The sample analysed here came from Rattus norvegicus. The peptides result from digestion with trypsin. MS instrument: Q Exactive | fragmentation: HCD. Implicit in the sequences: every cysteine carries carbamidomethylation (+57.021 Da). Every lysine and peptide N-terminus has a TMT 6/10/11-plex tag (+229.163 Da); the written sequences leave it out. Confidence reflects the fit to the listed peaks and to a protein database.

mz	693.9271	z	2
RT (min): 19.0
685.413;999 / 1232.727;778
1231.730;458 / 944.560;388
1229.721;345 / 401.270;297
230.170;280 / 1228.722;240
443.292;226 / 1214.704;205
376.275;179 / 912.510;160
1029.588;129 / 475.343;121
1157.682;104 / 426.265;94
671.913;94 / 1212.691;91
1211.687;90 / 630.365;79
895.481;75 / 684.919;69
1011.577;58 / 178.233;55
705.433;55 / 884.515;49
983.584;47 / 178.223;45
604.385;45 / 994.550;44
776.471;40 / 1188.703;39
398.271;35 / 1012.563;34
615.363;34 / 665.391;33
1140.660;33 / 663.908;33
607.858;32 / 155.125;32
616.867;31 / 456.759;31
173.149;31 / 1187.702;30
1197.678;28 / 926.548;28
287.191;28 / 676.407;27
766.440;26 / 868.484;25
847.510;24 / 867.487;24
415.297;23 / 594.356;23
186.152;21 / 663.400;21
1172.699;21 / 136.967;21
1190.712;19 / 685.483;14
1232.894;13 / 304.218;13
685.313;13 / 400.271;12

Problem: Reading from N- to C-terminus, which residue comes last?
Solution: K, that is, lysine.

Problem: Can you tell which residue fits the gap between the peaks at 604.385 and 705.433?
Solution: The gap comes to 101.048. The residue that fits is threonine (T), residue mass 101.048.

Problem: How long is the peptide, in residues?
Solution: It has 9 residues.

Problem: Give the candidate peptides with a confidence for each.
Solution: {"GRPAATEVK": "very strong, 99%"}

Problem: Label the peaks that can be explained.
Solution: parent-17^2 = 685.413, y7 = 944.560, intact tag = 230.170, b2 = 443.292, y1 = 376.275, b7 = 912.510, y2 = 475.343, b2-17 = 426.265, b7-17 = 895.481, parent-18^2 = 684.919, b8 = 1011.577, y4 = 705.433, a7 = 884.515, a8 = 983.584, y3 = 604.385, b8-17 = 994.550, y5 = 776.471, b5-17 = 665.391, b7^2 = 456.759, y7-18 = 926.548, b1 = 287.191, b6-17 = 766.440, y6 = 847.510, a2 = 415.297, b4-17 = 594.356

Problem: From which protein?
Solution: PC4 and SFRS1-interacting protein (Psip1, Q812D1), residues 180 to 188.